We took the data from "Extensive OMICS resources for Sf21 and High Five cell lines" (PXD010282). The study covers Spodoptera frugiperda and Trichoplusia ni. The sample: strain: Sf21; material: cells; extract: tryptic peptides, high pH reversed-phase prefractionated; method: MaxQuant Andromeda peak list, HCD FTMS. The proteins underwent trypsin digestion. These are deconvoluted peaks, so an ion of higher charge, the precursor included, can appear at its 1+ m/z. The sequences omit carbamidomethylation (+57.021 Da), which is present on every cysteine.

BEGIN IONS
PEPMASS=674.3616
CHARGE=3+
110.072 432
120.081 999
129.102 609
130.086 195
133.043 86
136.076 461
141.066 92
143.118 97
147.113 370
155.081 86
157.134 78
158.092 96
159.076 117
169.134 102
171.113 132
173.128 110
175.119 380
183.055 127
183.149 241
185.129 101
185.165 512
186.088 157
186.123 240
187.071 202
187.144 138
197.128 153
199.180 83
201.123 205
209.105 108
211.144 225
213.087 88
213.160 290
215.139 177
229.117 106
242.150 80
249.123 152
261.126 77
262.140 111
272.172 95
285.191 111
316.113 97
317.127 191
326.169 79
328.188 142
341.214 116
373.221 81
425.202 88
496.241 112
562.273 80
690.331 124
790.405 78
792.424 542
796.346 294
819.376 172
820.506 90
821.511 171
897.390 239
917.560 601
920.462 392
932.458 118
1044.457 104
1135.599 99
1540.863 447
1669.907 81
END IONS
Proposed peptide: GKVPIIGVGGVFTGQDAYDK (prob. 99%)
Mods: none | Chemical formula: C92H145N23O28 | Calculated mass: 2020.0629 Da | Precursor error: +0.0 ppm | Share of listed intensity explained: 31% | Cleavages seen: 9 of 19 | Residues the ladder does not order: G1-K2, P4-V11, G14-D16
Peaks accounted for: 120.08 is immonium F, 129.10 is y1-H2O, 130.09 is y1-NH3, 136.08 is immonium Y, 147.11 is y1, 186.12 is b2, 262.14 is y2, 285.19 is b3, 425.20 is y3, 496.24 is y4, 796.35 is y7, 897.39 is y8, 1044.46 is y9